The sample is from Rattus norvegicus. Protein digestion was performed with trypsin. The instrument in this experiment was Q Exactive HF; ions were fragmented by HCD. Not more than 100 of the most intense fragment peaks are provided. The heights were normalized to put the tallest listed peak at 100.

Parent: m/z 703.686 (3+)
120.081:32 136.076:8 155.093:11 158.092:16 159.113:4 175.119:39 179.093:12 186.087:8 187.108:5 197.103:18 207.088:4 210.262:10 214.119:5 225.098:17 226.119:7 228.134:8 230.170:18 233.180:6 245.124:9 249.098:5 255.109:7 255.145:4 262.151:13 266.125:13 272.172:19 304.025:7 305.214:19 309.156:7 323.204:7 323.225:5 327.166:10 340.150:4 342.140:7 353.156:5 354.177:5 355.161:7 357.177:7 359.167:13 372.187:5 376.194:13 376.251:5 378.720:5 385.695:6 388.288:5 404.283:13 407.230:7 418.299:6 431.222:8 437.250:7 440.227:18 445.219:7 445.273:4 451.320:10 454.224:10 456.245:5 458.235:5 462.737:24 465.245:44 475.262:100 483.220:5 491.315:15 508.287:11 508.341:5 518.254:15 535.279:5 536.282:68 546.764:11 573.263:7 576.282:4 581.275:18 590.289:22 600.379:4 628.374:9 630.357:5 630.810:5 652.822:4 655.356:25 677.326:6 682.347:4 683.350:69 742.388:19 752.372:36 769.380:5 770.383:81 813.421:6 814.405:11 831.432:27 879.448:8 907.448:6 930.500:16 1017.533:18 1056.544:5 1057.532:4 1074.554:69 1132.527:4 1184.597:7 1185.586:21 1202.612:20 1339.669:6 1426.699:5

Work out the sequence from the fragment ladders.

The uncharged mass of the precursor at m/z 703.686 (3+) is 2108.036 Da.

The y ions, taken from the C-terminus, build up from water plus a proton (19.018):
y1 175.119: +156.101 = R
y2 262.151: +87.032 = S
y3 376.194: +114.043 = N
y4 475.262: +99.068 = V
y5 590.289: +115.027 = D
y7 831.432: +241.143 = a gap that could be L/I + Q
y8 930.500: +99.068 = V
y9 1017.533: +87.033 = S
y10 1074.554: +57.021 = G
y11 1202.612: +128.058 = Q
y12 1339.669: +137.057 = H
y13 1426.699: +87.030 = S
Between the last y ion and the whole peptide (MH+): 682.34 = unidentified residues

Reading from the N-terminal end, the b series starts at a proton (1.007):
b1 465.245: +464.238 = C(+57.02) with the terminal +304.21
b2 536.282: +71.037 = A
b3 683.350: +147.068 = F
b4 770.383: +87.033 = S
b5 907.448: +137.065 = H

These singly charged ions give only part of the sequence: (+304.21)-C(+57.02)AFSHQGSV[241.143 Da]DVNSR.

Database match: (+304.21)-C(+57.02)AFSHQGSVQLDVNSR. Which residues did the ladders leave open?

241.143 Da is QL, whose residues add up to 241.143.
Peptide mass: 2108.039 Da (calculated).

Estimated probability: 99%
Peak annotations: [(175.119, "y1"), (262.151, "y2"), (376.194, "y3"), (475.262, "y4"), (590.289, "y5"), (831.432, "y7"), (930.500, "y8"), (1017.533, "y9"), (1074.554, "y10"), (1202.612, "y11"), (1339.669, "y12"), (1426.699, "y13"), (465.245, "b1"), (536.282, "b2"), (683.350, "b3"), (770.383, "b4"), (907.448, "b5"), (454.224, "b5^2"), (518.254, "b6^2"), (546.764, "b7^2"), (158.092, "y1-17"), (245.124, "y2-17"), (359.167, "y3-17"), (458.235, "y4-17"), (573.263, "y5-17"), (813.421, "y7-18"), (814.405, "y7-17"), (1056.544, "y10-18"), (1057.532, "y10-17"), (1184.597, "y11-18"), (1185.586, "y11-17"), (752.372, "b4-18"), (445.219, "b5-18^2"), (581.275, "b8-18^2"), (630.810, "b9-18^2"), (437.250, "a1"), (508.287, "a2"), (655.356, "a3"), (742.388, "a4"), (879.448, "a5"), (159.113, "internal SV-28"), (186.087, "internal QG"), (187.108, "internal SV"), (197.103, "internal SH-28"), (207.088, "internal SH-18"), (214.119, "internal VN"), (225.098, "internal SH"), (228.134, "internal VQ"), (266.125, "internal HQ"), (353.156, "internal SHQ"), (357.177, "internal QLD"), (372.187, "internal QGSV"), (456.245, "internal VQLD"), (120.081, "imm(F)"), (305.214, "intact tag")]